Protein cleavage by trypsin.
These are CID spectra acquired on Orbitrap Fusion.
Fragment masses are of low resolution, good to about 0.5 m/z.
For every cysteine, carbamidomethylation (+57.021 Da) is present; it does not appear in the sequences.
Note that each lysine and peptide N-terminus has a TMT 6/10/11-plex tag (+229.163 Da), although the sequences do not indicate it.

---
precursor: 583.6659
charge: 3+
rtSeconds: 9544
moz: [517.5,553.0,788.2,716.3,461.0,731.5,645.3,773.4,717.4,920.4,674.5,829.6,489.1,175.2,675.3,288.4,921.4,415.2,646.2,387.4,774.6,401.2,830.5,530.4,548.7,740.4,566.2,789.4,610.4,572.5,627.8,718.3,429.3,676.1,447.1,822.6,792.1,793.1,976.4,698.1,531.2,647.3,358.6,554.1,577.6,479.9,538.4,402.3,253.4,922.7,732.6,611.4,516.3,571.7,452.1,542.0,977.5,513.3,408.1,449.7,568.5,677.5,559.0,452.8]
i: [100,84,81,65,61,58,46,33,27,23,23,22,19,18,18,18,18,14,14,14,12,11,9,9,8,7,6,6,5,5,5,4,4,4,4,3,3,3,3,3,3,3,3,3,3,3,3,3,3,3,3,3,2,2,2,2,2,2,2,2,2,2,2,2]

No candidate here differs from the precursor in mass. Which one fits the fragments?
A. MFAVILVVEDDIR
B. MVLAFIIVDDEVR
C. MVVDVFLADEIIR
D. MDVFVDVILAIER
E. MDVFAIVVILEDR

MVVDVFLADEIIR, listed as C.

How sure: 99%
Fragment assignments: {"517.5": "b7++", "553.0": "b8++", "788.2": "b12++", "716.3": "y6", "461.0": "b6++", "731.5": "b11++", "645.3": "y5", "773.4": "b5", "717.4": "y6 M+1", "920.4": "b6", "674.5": "b4", "829.6": "y7", "489.1": "y8++", "175.2": "y1", "288.4": "y2", "415.2": "y7++", "646.2": "y5 M+1", "387.4": "b5++", "774.6": "b5 M+1", "401.2": "y3", "830.5": "y7 M+1", "530.4": "y4", "610.4": "b9++", "976.4": "y8", "531.2": "y4 M+1", "538.4": "y9++", "402.3": "y3 M+1", "977.5": "y8 M+1", "513.3": "y4-NH3"}